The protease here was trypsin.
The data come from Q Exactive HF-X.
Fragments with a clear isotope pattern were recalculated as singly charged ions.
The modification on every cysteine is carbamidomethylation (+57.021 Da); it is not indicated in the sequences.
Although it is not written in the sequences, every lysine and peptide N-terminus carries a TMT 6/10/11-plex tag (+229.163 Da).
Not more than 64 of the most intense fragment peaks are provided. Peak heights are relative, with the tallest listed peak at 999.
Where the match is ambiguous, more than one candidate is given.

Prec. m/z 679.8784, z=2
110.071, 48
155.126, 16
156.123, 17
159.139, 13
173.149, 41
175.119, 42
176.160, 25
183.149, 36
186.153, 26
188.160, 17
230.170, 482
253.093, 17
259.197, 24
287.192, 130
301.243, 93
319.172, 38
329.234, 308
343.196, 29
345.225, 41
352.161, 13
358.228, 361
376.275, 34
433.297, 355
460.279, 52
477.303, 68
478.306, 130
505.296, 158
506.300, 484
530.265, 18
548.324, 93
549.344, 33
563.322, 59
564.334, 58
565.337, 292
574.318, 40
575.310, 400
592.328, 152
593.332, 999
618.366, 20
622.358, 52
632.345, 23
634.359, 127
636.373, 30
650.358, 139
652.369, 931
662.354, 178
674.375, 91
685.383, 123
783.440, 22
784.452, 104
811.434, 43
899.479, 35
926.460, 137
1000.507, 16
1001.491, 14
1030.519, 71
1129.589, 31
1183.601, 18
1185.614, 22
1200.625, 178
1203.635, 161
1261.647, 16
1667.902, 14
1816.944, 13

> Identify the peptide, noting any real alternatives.
#1 VMDVHDGK: 99%

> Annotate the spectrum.
whole tag 230.170
b3 575.310
y2 433.297
b6 926.460
y4 685.383
y5 784.452
a1 301.243
y3 548.324
b4 674.375
y7 1030.519
b2 460.279
imm. H 110.071
b5 811.434
y6 899.479
y1 376.275
y4++ 343.196
a5 783.440
int DVH 352.161

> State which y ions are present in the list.
y1, y2, y3, y4, y5, y6 and y7.

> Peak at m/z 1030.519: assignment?
The annotation at m/z 1030.519 is y7, which stands for the last 7 residues (MDVHDGK), charge 1+.

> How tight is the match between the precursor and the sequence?
The mass error is -0.5 ppm, as the calculated m/z is 679.8788.

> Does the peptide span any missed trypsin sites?
Missed sites: 0.